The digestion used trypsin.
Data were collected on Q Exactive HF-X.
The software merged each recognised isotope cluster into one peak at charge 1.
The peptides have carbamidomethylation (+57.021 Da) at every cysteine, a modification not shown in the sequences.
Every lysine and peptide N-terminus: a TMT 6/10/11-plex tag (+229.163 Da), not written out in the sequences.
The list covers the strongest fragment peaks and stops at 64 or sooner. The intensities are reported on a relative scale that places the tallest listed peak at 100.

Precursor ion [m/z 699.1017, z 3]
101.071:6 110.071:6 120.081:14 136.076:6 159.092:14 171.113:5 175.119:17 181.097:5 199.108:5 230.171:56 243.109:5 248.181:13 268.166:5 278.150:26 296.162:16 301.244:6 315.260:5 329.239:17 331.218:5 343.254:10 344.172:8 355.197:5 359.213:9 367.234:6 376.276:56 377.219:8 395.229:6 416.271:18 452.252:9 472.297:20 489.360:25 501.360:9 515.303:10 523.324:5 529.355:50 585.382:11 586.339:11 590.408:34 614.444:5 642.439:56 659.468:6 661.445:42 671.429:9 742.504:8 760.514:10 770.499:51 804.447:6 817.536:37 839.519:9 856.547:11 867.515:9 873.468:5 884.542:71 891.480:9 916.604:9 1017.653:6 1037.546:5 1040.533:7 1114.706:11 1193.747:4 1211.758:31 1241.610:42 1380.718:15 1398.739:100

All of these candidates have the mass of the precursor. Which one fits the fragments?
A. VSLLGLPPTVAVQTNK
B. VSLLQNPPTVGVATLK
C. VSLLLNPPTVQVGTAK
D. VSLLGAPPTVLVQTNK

B (VSLLQNPPTVGVATLK). Number of matched b and y ions: 5 for A, 16 for B, 5 for C and 6 for D.

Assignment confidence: secure, 99%
Peak labels: 884.54 [b6], 230.17 [whole tag], 376.28 [y1], 642.44 [b4], 770.50 [b5], 529.36 [b3], 661.45 [y4], 817.54 [y6], 590.41 [y3], 1211.76 [y10], 278.15 [int(PPT-H2O)], 489.36 [y2], 416.27 [b2], 329.24 [b1], 296.16 [int(PPT)], 1114.71 [y9], 856.55 [a6], 760.51 [y5], 867.52 [b6-NH3], 452.25 [int(PPTVG)], 916.60 [y7], 501.36 [a3], 742.50 [y5-H2O], 101.07 [immonium Q], 301.24 [a1], 395.23 [int(PPTV)], 1017.65 [y8], 181.10 [int(PT-H2O)], 199.11 [int(PT)], 243.11 [int(QN)], 355.20 [int(PTVG)], 614.44 [a4], 171.11 [int(VA)], 1193.75 [y10-H2O]